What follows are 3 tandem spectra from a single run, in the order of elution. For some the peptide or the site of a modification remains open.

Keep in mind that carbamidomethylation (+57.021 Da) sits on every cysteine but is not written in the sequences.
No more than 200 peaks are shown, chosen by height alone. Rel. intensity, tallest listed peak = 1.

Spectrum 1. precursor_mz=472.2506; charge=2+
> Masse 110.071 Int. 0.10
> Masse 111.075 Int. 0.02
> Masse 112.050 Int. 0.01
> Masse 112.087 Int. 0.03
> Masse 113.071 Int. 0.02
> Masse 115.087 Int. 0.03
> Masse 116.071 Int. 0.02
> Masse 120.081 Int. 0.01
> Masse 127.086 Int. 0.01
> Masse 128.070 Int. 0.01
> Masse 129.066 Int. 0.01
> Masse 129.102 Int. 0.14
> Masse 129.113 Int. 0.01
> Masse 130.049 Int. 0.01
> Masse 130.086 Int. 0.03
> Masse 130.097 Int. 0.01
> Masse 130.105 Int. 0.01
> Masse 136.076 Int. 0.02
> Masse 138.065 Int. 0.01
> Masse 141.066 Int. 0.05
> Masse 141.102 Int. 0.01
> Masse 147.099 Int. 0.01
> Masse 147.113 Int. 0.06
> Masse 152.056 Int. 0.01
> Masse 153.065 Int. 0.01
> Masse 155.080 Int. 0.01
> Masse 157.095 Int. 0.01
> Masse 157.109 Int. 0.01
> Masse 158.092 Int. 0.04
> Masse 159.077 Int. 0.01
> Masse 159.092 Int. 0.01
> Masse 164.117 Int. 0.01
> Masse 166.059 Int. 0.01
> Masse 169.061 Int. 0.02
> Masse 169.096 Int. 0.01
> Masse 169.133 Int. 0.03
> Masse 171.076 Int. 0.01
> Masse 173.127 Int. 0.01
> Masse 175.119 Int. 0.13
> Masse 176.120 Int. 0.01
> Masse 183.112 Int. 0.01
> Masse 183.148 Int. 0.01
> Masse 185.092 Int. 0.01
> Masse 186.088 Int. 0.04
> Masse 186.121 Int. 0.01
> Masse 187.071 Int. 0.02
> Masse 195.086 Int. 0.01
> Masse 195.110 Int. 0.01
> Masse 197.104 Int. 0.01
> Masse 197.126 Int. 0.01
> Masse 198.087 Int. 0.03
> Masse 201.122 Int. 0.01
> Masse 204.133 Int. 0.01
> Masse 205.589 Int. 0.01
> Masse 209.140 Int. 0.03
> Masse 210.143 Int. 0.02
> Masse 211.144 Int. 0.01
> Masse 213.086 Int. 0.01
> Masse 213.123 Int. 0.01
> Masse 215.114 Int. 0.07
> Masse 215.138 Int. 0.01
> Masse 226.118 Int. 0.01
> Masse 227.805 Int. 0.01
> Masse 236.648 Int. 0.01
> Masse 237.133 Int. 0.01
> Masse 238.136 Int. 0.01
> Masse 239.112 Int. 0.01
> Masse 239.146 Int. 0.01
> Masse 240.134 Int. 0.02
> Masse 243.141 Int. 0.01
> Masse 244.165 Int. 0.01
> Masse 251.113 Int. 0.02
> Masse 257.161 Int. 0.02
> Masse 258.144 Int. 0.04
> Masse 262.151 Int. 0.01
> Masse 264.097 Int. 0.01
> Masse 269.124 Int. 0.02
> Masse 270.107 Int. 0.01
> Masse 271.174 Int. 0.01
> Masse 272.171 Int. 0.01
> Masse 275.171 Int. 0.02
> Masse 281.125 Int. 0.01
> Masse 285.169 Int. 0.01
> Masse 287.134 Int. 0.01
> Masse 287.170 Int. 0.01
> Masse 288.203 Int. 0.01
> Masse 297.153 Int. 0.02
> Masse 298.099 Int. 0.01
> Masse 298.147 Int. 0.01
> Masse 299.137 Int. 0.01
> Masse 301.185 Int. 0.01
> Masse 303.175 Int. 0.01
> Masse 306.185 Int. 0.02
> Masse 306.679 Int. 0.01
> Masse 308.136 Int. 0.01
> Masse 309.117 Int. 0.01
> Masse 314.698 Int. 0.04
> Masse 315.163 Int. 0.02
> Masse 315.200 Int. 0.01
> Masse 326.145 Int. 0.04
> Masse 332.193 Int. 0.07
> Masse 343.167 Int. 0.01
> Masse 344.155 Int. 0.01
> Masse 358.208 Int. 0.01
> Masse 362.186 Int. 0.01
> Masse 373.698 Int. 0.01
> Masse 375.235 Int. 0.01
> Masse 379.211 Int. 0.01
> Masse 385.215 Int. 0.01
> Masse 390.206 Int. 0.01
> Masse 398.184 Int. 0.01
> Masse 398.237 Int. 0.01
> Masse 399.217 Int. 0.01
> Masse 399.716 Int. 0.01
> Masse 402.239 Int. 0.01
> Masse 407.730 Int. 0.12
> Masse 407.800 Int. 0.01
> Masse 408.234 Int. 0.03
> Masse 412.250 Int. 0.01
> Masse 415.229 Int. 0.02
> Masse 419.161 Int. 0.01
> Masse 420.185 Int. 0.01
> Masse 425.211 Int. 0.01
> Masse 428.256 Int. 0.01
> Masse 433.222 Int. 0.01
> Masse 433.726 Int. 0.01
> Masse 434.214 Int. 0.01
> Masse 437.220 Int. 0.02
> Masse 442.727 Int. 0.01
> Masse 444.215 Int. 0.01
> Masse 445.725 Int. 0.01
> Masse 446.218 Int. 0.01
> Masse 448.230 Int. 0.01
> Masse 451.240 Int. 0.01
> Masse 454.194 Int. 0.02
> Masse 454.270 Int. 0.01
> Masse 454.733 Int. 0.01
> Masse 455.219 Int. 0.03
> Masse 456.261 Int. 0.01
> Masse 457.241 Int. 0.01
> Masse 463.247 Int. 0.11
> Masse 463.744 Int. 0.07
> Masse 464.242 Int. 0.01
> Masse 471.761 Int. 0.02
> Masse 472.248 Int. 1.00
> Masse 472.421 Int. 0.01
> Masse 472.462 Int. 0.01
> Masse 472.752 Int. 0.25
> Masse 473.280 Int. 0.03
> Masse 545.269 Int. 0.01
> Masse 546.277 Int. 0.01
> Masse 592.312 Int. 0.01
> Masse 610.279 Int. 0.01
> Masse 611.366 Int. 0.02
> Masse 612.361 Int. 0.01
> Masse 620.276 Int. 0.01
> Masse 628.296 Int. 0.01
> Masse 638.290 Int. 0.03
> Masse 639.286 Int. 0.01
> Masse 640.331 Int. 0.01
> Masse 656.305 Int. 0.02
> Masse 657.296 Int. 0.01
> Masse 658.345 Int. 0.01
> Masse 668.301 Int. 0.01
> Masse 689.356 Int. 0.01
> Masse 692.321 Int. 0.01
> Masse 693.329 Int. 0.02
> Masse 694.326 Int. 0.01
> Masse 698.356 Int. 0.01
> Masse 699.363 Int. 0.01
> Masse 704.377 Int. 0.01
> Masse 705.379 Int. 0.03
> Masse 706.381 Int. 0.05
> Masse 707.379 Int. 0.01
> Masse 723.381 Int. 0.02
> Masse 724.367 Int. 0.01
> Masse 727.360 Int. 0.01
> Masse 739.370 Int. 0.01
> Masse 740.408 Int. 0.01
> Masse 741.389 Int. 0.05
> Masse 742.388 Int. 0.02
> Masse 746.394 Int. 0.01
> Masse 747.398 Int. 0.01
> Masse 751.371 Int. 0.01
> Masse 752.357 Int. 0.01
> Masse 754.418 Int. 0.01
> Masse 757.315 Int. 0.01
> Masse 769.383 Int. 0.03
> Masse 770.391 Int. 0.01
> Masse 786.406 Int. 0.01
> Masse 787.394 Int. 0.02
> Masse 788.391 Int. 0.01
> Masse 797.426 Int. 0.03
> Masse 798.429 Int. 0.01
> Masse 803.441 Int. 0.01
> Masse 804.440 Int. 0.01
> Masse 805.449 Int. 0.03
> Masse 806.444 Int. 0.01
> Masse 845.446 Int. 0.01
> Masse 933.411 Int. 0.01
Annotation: nothing assigned
Peptide call: unassigned

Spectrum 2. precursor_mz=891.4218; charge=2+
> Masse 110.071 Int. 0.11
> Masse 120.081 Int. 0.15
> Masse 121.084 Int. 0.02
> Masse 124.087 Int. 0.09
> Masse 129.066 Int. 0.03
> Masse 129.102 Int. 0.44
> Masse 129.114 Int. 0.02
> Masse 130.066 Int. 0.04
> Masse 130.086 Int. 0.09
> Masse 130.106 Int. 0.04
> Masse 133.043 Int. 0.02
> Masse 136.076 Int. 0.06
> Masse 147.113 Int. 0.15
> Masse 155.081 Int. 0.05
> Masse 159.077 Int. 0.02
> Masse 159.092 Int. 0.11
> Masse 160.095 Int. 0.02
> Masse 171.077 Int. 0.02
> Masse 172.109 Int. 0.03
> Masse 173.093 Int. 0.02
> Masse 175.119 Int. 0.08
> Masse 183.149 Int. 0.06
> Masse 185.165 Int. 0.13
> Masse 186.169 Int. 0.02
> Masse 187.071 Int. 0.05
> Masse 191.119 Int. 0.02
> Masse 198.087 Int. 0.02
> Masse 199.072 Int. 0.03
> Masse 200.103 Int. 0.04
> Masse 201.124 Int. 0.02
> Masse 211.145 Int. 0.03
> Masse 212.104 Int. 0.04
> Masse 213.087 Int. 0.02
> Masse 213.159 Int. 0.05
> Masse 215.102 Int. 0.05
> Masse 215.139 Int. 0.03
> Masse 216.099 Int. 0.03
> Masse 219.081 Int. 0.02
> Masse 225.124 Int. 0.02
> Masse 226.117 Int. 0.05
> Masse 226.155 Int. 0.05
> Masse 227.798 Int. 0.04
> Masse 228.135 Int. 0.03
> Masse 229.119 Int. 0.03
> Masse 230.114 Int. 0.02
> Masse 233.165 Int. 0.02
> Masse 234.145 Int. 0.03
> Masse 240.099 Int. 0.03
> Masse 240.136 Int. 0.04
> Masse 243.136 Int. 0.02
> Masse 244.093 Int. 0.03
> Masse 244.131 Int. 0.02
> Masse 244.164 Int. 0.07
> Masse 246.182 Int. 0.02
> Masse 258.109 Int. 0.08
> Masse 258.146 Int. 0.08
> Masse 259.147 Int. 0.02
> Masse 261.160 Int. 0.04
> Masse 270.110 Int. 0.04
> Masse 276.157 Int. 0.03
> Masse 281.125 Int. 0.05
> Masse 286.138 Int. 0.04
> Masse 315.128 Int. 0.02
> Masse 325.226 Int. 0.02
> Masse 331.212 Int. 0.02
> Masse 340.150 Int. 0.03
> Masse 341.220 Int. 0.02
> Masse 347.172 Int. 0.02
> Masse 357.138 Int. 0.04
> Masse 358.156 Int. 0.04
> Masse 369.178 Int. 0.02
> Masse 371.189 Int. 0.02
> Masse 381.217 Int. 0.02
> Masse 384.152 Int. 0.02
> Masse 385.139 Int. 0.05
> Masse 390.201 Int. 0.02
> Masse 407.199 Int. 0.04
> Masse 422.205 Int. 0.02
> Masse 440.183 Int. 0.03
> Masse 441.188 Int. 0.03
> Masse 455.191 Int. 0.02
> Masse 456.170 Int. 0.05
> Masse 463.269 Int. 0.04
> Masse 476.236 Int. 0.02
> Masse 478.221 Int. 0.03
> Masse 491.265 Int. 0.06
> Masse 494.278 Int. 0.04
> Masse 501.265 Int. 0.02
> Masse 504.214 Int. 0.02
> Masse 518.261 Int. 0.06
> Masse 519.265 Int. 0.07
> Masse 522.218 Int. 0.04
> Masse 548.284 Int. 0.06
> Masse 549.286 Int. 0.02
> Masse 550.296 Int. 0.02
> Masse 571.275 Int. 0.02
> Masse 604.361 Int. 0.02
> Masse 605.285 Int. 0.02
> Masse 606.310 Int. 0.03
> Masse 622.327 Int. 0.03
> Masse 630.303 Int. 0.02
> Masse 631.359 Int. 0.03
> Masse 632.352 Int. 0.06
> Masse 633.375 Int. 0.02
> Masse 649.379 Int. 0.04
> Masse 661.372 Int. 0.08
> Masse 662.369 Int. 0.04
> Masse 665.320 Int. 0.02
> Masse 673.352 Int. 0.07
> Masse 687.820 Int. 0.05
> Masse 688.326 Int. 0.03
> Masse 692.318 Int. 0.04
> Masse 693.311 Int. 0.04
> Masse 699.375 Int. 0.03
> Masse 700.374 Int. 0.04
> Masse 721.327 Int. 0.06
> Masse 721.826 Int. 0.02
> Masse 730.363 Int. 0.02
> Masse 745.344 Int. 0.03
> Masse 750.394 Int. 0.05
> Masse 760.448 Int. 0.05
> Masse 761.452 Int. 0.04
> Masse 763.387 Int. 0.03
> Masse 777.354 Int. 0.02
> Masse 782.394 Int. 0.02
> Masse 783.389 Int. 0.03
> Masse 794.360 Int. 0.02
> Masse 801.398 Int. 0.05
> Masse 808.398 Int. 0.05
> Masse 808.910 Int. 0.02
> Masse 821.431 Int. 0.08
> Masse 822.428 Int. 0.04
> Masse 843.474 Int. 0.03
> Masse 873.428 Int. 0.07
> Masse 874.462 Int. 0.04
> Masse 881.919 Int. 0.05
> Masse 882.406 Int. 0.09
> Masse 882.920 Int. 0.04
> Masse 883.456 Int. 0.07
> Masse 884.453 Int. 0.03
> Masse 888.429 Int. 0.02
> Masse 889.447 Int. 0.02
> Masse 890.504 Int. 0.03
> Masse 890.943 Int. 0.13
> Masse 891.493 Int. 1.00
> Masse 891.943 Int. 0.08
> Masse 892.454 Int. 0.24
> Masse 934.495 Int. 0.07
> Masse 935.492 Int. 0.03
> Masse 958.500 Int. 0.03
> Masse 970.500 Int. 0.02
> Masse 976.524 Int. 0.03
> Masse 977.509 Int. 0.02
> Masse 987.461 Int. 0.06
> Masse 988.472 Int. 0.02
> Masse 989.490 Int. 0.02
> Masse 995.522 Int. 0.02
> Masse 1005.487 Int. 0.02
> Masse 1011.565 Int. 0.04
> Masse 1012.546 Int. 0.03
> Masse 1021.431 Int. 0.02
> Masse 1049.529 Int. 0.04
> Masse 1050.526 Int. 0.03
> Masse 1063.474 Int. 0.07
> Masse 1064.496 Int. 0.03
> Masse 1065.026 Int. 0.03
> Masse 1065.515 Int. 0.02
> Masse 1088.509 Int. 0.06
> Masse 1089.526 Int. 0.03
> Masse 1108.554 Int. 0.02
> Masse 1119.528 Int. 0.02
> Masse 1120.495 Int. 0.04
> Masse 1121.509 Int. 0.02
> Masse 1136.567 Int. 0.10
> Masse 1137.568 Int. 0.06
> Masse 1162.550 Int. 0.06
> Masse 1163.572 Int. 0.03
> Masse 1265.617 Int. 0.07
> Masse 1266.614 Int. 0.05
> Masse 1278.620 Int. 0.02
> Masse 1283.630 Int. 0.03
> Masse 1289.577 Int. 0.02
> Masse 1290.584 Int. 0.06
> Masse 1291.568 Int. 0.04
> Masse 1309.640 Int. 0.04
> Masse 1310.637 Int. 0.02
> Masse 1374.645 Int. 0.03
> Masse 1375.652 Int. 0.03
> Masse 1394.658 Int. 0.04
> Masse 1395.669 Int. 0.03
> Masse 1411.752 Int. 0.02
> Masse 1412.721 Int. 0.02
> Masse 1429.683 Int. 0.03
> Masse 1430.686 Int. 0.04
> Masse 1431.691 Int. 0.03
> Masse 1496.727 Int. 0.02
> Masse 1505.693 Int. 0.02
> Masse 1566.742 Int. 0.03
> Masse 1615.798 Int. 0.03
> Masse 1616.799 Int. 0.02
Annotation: nothing assigned
Peptide call: no reliable match

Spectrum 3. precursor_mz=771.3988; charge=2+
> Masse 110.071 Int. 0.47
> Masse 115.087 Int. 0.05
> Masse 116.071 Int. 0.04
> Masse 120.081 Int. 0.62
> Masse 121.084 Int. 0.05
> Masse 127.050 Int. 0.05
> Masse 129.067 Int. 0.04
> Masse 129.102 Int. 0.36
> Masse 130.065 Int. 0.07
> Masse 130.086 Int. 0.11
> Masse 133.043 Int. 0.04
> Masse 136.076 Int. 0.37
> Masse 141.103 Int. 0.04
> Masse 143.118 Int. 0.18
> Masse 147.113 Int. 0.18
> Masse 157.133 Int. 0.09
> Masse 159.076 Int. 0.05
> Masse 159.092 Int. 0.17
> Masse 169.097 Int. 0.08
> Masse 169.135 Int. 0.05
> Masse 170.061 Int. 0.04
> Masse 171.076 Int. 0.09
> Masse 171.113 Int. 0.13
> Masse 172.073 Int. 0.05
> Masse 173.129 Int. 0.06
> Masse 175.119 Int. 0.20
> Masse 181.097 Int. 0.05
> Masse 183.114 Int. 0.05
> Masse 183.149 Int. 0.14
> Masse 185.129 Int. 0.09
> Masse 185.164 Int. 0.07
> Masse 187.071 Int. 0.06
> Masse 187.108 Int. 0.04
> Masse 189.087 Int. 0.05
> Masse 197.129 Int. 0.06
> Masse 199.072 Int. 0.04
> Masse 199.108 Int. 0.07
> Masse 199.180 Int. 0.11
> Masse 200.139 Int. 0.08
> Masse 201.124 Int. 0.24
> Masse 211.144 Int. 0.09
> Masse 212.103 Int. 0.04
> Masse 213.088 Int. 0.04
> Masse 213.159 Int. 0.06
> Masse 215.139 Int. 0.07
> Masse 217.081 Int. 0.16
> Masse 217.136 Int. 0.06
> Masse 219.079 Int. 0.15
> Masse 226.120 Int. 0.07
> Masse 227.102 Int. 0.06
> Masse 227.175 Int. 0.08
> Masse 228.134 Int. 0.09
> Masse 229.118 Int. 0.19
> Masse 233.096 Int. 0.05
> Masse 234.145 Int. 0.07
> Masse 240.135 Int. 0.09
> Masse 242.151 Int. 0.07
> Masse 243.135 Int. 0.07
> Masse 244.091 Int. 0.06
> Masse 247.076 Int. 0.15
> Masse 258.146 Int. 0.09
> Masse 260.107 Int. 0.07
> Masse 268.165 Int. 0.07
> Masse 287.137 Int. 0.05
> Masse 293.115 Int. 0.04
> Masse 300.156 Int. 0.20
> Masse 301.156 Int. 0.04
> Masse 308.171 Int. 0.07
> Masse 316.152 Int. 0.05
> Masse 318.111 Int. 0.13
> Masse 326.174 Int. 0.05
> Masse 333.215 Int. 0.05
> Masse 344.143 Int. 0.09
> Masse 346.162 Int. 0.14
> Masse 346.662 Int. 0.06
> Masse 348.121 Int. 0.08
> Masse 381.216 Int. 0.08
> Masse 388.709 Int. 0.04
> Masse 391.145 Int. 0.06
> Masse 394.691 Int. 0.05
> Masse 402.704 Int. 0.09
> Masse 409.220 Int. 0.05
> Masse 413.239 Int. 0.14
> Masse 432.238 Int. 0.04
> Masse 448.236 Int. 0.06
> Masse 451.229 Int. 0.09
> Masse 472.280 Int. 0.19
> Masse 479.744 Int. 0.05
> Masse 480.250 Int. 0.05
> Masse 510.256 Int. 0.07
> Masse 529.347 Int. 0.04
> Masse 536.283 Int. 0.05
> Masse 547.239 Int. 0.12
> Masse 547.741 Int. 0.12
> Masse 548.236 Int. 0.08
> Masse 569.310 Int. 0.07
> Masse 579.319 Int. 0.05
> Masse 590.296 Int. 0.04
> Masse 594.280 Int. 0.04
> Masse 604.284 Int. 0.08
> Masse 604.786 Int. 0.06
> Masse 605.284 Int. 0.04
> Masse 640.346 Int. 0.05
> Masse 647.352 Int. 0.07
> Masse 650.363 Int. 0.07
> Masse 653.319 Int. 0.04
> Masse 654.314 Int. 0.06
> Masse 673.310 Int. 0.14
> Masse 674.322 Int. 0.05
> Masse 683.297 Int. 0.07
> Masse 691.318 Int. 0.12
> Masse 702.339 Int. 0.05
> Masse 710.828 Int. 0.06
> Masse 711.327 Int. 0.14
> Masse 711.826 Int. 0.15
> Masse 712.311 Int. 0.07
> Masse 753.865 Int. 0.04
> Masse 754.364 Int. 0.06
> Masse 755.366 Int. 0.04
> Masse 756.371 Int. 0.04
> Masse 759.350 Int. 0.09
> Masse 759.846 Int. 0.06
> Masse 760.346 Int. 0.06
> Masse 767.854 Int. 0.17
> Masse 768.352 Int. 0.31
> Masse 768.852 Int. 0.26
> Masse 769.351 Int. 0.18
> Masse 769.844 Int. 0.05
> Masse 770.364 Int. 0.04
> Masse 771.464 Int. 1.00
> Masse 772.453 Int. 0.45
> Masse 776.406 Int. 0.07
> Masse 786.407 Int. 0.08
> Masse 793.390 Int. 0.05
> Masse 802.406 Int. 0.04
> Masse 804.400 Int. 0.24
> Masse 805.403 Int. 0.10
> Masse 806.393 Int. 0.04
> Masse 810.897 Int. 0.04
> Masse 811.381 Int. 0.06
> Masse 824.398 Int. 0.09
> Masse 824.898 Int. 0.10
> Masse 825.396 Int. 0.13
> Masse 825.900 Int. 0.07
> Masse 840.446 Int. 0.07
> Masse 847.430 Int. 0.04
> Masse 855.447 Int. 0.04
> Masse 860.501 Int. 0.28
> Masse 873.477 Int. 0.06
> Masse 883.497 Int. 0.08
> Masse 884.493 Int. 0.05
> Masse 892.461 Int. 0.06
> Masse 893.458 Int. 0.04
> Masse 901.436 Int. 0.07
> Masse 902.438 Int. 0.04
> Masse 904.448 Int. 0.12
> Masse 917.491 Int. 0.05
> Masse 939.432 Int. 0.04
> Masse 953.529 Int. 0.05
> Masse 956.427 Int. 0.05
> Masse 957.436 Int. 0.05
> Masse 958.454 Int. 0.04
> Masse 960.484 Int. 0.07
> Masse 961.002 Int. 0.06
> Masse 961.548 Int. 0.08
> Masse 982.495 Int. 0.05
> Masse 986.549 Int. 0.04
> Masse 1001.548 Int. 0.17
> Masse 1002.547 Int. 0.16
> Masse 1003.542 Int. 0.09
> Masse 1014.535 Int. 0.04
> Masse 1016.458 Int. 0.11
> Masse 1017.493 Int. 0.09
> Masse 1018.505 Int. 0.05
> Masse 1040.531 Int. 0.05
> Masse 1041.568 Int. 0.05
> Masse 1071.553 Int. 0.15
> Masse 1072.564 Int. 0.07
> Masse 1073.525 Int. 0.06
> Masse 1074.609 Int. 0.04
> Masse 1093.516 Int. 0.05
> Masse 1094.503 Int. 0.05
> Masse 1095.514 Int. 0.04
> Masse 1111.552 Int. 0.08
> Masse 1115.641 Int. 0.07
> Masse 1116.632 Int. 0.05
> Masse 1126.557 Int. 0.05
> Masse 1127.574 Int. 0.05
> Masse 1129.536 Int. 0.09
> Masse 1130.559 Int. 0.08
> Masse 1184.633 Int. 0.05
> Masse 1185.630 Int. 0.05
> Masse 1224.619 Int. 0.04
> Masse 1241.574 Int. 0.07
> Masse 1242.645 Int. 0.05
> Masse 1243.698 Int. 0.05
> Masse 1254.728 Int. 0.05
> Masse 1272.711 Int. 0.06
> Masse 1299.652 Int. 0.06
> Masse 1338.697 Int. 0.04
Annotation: nothing assigned
Peptide call: unassigned
Seems to contain ions of: IGHTGMETEHIVDNILAVSEMLSEKLPEKWQSVK [z=5] - 147.113 (y(1)), 171.113 (b(2)), 308.171 (b(3)), 333.215 (y(3)), 409.220 (b(4)), 647.352 (y(5)), 1001.548 (y(8))

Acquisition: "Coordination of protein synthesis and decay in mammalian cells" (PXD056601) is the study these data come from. Sample species: Mus musculus. The protein sample was treated with trypsin for digestion. Instrument: Orbitrap Exploris 480; fragmentation: HCD.